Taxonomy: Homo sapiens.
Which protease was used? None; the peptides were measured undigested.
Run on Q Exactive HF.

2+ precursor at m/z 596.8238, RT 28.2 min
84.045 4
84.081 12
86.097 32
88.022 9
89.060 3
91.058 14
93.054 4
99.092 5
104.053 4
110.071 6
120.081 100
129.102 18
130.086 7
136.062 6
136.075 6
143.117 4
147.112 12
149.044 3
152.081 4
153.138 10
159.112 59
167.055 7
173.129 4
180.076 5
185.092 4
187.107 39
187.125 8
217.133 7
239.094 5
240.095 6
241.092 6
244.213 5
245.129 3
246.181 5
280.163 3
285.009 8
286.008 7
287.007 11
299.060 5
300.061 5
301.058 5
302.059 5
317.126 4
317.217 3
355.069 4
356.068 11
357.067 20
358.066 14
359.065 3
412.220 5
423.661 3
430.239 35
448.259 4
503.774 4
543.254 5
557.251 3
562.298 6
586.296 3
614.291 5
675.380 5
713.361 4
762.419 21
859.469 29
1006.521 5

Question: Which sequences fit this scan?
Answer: SVFPSLNMAVK [high]

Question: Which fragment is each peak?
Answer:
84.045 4 ?
84.081 12 imm. K-17
86.097 32 imm. L/I
88.022 9 ?
89.060 3 ?
91.058 14 ?
93.054 4 ?
99.092 5 ?
104.053 4 imm. M
110.071 6 ?
120.081 100 imm. F
129.102 18 y1-18
130.086 7 y1-17
136.062 6 ?
136.075 6 ?
143.117 4 ?
147.112 12 y1
149.044 3 ?
152.081 4 ?
153.138 10 ?
159.112 59 a2
167.055 7 ?
173.129 4 ?
180.076 5 ?
185.092 4 int(PS)
187.107 39 b2
187.125 8 ?
217.133 7 int(FP-28)
239.094 5 ?
240.095 6 ?
241.092 6 ?
244.213 5 ?
245.129 3 int(FP)
246.181 5 y2
280.163 3 ?
285.009 8 ?
286.008 7 ?
287.007 11 ?
299.060 5 ?
300.061 5 ?
301.058 5 ?
302.059 5 ?
317.126 4 int(NMA)
317.217 3 y3
355.069 4 ?
356.068 11 ?
357.067 20 ?
358.066 14 ?
359.065 3 ?
412.220 5 int(PSLN)
423.661 3 ?
430.239 35 y8^2
448.259 4 y4
503.774 4 y9^2
543.254 5 ?
557.251 3 ?
562.298 6 y5
586.296 3 ?
614.291 5 int(PSLNMA)
675.380 5 y6
713.361 4 ?
762.419 21 y7
859.469 29 y8
1006.521 5 ?

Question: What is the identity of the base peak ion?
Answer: m/z 120.081 = imm. F; the immonium ion of phenylalanine.

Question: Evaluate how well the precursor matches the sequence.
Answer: Expected m/z 596.8234; deviation +0.7 ppm.

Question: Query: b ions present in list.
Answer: b2.